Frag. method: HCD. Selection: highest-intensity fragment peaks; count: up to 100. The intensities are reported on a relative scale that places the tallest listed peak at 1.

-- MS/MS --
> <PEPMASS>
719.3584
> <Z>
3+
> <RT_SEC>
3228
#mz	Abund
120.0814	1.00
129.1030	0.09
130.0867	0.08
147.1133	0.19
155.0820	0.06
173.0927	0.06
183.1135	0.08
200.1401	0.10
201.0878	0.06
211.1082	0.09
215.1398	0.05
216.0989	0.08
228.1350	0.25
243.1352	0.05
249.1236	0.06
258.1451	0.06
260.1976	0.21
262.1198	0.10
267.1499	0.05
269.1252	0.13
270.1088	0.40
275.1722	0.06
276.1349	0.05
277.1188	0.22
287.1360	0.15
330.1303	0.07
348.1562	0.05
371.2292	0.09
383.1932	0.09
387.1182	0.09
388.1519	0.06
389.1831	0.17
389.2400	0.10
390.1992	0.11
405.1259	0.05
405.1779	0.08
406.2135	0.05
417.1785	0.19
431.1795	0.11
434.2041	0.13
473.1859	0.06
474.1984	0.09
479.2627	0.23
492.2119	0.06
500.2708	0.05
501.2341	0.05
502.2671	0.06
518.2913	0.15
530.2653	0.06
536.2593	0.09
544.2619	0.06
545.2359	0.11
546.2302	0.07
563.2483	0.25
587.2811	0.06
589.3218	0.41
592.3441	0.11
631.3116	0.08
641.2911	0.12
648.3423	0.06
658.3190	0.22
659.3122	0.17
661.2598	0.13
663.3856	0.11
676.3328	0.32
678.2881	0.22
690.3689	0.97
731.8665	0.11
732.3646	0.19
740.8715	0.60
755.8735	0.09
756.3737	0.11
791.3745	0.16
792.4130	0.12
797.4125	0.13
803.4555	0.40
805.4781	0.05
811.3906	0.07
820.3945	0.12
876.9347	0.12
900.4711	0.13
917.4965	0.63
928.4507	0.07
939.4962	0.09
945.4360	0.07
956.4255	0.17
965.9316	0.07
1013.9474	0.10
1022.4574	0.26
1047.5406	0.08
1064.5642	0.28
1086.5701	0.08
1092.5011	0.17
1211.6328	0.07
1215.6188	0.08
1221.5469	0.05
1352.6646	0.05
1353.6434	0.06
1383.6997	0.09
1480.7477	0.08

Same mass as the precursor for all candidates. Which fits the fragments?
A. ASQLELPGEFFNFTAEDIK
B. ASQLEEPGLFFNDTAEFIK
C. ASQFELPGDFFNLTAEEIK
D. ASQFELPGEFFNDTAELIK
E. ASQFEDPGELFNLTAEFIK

C = ASQFELPGDFFNLTAEEIK.

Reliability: 0.99
Peaks accounted for: 120.0814 -> imm(F); 129.1030 -> y1-H2O+; 130.0867 -> y1-NH3+; 147.1133 -> y1+; 155.0820 -> int. PG; 173.0927 -> int. TA; 200.1401 -> int. NL-CO; 201.0878 -> int. AE; 215.1398 -> int. LT; 216.0989 -> int. SQ; 228.1350 -> int. NL; 243.1352 -> int. EL; 249.1236 -> int. FE-CO; 260.1976 -> y2+; 262.1198 -> int. FN; 269.1252 -> b3-H2O+; 270.1088 -> b3-NH3+; 276.1349 -> int. QF; 277.1188 -> int. FE; 287.1360 -> b3+; 330.1303 -> int. AEE; 371.2292 -> y3-H2O+; 383.1932 -> int. LPGD; 389.2400 -> y3+; 405.1779 -> int. QFE; 417.1785 -> b4-NH3+; 431.1795 -> int. TAEE; 434.2041 -> b4+; 492.2119 -> int. SQFE; 500.2708 -> y4-H2O+; 545.2359 -> b5-H2O+; 563.2483 -> b5+; 589.3218 -> y5+; 658.3190 -> b6-H2O+; 659.3122 -> b6-NH3+; 676.3328 -> b6+; 678.2881 -> int. PGDFFN; 690.3689 -> y6+; 731.8665 -> y13-H2O++; 732.3646 -> y13-NH3++; 740.8715 -> y13++; 797.4125 -> y14++; 803.4555 -> y7+; 900.4711 -> y8-NH3+; 917.4965 -> y8+; 945.4360 -> b9+; 1047.5406 -> y9-NH3+; 1064.5642 -> y9+; 1092.5011 -> b10+; 1211.6328 -> y10+; 1480.7477 -> y13+